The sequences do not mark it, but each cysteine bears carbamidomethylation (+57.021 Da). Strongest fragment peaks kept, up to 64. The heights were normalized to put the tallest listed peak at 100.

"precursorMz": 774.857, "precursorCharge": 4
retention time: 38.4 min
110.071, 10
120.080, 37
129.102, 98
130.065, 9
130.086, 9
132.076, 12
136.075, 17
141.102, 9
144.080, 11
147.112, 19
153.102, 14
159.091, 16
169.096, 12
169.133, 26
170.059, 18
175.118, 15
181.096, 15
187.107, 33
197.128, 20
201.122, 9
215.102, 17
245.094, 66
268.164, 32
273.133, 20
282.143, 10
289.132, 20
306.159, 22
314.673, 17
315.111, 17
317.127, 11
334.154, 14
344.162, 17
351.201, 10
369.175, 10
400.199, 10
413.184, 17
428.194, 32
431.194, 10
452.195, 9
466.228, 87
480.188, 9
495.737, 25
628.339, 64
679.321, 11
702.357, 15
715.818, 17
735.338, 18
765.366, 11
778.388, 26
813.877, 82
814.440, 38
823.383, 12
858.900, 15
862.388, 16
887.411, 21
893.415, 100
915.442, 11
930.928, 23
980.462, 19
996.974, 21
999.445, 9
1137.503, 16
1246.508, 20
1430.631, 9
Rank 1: LPGCPPGVDPM[Oxidation]VSFPVALSCHCGPCQIK (98%)
Modified residues: oxidation on M11; Chemical formula: C133H210N36O39S5; Calculated monoisotopic mass: 3095.4159 Da; Residues the ladder does not order: L1-G3, P5-G7, P10-M11, P15-V16, A17-L18, S19-C20, G23-I27
Assignments:
ion	m/z
Imm-H	110.071
Imm-F	120.080
y1-H2O	129.102
y1-NH3	130.086
y1	147.112
b3	268.164
int. PGC	315.111
int. PM[Oxidation]V	344.162
int. PPGV	351.201
int. PGVD	369.175
a4	400.199
b4	428.194
int. PM[Oxidation]VS	431.194
int. PPGVD	466.228
b7	679.321
y6	702.357
y12²⁺	715.818
y19³⁺	735.338
b8	778.388
y14²⁺	813.877
y7	862.388
y15²⁺	887.411
b9	893.415
y16²⁺	930.928
y17²⁺	980.462
y8	999.445
b11	1137.503
y10	1246.508
y12	1430.631

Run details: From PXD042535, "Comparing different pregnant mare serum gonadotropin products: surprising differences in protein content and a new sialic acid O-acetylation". In terms of species, the sample is from Equus caballus. Conditions of this sample: material: pregnant mare serum gonadotropin product; product: company A. The proteins underwent trypsin digestion. Data acquired on Q Exactive.